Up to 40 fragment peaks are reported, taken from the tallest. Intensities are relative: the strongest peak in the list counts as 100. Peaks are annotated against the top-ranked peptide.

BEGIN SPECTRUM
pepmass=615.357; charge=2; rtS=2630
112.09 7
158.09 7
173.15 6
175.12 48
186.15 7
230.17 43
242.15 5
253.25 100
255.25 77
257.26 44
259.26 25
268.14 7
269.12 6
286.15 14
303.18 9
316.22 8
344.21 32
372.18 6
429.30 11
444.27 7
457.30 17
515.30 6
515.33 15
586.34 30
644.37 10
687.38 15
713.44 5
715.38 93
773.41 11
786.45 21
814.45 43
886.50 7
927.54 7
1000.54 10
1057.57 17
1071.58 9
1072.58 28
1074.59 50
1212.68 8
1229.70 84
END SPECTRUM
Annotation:
y1 +R 175.12
y2 +Q 303.18
y4 +VI 515.33
y5 +E 644.37
y6 +E 773.41
y7 +I 886.50
b1 +[TMT6plex]-N 344.21
b2 +I 457.30
b3 +E 586.34
b4 +E 715.38
b5 +V 814.45
b6 +I 927.54
y1-NH3 158.09
y2-NH3 286.15
a1 316.22
a2 429.30
a4 687.38
precursor 1229.70
int. IEE 372.18
Imm-R-NH3 112.09
tag ion 230.17
Likeliest peptide: [TMT6plex]-NIEEVIQR 99%
Mods: a TMT 6/10/11-plex tag on the N-terminus; Chemical formula: C50[13C]4H93N14[15N]O17; Calculated mass: 1228.6978 Da; Cleavages seen: 7 of 7; Precursor neutral mass: 1228.699 Da; Order not shown by the fragments: none

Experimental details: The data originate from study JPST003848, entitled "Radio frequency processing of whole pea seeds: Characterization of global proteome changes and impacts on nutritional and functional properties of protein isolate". Species sampled: Lathyrus oleraceus subsp. oleraceus. Conditions of this sample: material: seed protein isolate. The digestion used trypsin. MS/MS acquired on Q Exactive.